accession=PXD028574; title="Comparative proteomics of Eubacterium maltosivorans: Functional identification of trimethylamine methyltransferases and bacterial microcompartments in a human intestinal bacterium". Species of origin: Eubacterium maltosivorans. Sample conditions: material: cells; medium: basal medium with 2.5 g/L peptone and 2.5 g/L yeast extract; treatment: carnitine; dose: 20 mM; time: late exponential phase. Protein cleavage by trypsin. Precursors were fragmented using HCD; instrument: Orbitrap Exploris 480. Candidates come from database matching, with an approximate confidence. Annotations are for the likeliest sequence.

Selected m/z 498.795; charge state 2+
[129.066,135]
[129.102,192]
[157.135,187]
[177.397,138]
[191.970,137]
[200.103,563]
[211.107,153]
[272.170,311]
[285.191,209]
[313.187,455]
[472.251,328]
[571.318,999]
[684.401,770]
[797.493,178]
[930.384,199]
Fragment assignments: y2 +PR 272.170; y4 +AE 472.251; y5 +V 571.318; y6 +I 684.401; y7 +L 797.493; b2 +GA 129.066; b3 +A 200.103; b4 +L 313.187; a4 285.191
Sequence: GAALIVAEPR
Estimated probability: 99%
Alternatives: -
PTMs: none
Share of listed intensity explained: 80%
Backbone bonds with an ion: 6 of 9
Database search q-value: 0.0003
Protein: Formate dehydrogenase subunit alpha (CPZ25_017800, A0A4P9CBW6)
Residues: 406-415
Neutral mass: 995.575 Da
Residues the ladder does not order: G1-A2, A7-E8, P9-R10